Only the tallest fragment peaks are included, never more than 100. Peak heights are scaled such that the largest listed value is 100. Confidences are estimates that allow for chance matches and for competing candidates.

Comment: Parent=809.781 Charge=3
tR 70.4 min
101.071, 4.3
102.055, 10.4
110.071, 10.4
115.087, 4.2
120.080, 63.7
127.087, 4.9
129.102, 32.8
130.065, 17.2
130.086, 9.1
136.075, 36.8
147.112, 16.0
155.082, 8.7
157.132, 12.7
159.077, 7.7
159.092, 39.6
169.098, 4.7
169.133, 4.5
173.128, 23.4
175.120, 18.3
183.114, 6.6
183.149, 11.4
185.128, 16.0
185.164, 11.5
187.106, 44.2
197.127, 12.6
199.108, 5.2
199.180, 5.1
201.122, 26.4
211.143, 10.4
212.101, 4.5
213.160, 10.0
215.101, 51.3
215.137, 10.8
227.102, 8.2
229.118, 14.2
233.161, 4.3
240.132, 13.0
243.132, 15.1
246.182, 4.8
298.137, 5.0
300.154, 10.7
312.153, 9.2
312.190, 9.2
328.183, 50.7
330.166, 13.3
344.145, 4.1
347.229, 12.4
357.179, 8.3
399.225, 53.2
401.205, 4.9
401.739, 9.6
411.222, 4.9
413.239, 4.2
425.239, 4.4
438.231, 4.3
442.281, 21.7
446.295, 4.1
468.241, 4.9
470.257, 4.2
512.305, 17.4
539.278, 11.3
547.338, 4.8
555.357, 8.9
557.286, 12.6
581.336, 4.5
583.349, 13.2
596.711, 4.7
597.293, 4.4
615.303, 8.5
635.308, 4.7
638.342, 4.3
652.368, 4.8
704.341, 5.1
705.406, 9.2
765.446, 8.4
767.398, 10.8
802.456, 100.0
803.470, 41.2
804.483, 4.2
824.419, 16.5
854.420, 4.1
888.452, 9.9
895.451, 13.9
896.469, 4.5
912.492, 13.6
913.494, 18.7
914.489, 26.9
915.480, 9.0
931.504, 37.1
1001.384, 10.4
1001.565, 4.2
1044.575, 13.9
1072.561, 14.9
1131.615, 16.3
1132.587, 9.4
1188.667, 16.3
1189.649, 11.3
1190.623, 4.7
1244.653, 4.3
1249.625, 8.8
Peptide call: DVLALASLEVDLGSIEPGTTVTVK, confident, 99%
PTMs: none | Share of listed intensity explained: 58% | Neutral mass: 2426.321 Da | Order not shown by the fragments: D1-V2, S7-E9, V10-L12, G18-T19
Peak annotations:
y_8 802.456
b_4 399.225
b_2 215.101
b_3 328.183
a_2 187.106
y_9 931.504
y_1-H2O 129.102
y_9-NH3 914.489
int(SL) 201.122
int(SL-CO) 173.128
y_9-H2O 913.494
b_5 512.305
y_12 1188.667
y_11 1131.615
int(LA) 185.128
y_1 147.112
int(LE) 243.132
int(EV) 229.118
y_10 1044.575
b_9 912.492
int(SLE) 330.166
b_6 583.349
int(LA-CO) 157.132
int(PGTTVT) 557.286
y_3 347.229
int(VL-CO) 185.164
y_4-NH3^2 215.137
immonium E 102.055
int(VL) 213.160
y_8^2 401.739
int(SLE-H2O) 312.153
y_7 705.406
y_1-NH3 130.086
int(PG) 155.082
b_8-H2O 765.446
int(EP) 227.102
int(AS) 159.077
int(EP-CO) 199.108
int(PG-CO) 127.087
y_5 547.338
y_2 246.182
b_7-H2O 652.368
int(EVD) 344.145
y_4 446.295

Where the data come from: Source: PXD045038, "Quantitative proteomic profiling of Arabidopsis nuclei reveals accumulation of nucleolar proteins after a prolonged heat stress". The sample material stems from Arabidopsis thaliana. Conditions of this sample: strain: Col-0; material: seedling nuclei; time: 15-day-old seedlings; medium: MS medium with 1% sucrose; extract: nuclear protein extract. Proteolysis was carried out with trypsin. Acquired on Q Exactive Plus.